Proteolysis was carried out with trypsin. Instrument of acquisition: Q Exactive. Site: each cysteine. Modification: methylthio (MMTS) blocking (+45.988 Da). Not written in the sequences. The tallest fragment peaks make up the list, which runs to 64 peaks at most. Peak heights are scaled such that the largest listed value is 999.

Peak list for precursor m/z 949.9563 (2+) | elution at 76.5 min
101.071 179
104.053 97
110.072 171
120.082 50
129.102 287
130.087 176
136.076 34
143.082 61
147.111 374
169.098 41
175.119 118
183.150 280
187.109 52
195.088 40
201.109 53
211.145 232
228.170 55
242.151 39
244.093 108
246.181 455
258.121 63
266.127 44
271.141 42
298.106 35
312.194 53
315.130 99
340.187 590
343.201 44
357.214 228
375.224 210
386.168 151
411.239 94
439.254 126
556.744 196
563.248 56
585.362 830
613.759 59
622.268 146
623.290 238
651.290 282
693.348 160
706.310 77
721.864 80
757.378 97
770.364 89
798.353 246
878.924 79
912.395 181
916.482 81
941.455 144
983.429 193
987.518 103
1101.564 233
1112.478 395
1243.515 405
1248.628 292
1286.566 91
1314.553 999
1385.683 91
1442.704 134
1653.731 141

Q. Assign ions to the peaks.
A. 147.11: y1+ +K, 246.18: y2+ +V, 375.22: y3+ +E, 585.36: y5+ +PI, 916.48: y8+ +EMA, 987.52: y9+ +A, 1101.56: y10+ +N, 1248.63: y11+ +F, 1385.68: y12+ +H, 693.35: y12++, 1442.70: y13+ +G, 721.86: y13++, 757.38: y14++ +A, 878.92: y16++ +QD, 143.08: b2+ +AA, 271.14: b3+ +Q, 386.17: b4+ +D, 651.29: b7+ +AGH, 798.35: b8+ +F, 912.40: b9+ +N, 983.43: b10+ +A, 1112.48: b11+ +E, 556.74: b11++, 1243.52: b12+ +M, 622.27: b12++, 1314.55: b13+ +A, 706.31: b14++ +P, 1653.73: b16+ +IE, 129.10: y1-H2O+, 130.09: y1-NH3+, 228.17: y2-H2O+, 357.21: y3-H2O+, 623.29: a7+, 770.36: a8+, 1286.57: a13+, 941.46: precursor-NH3++, 169.10: internal-AP, 183.15: internal-PI-CO, 195.09: internal-GH, 211.15: internal-PI, 244.09: internal-QD, 266.13: internal-AGH, 315.13: internal-AQD, 340.19: internal-PIE, 439.25: internal-PIEV, 101.07: Q immonium, 104.05: M immonium, 110.07: H immonium, 120.08: F immonium

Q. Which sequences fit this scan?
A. AAQDAGHFNAEMAPIEVK, probability 99%

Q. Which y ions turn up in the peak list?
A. y1, y2, y3, y5, y8, y9, y10, y11, y12, y13, y14 and y16.

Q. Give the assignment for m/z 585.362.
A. The peak at m/z 585.362 comes from y5+, that is, the last 5 residues (PIEVK), charge 1+.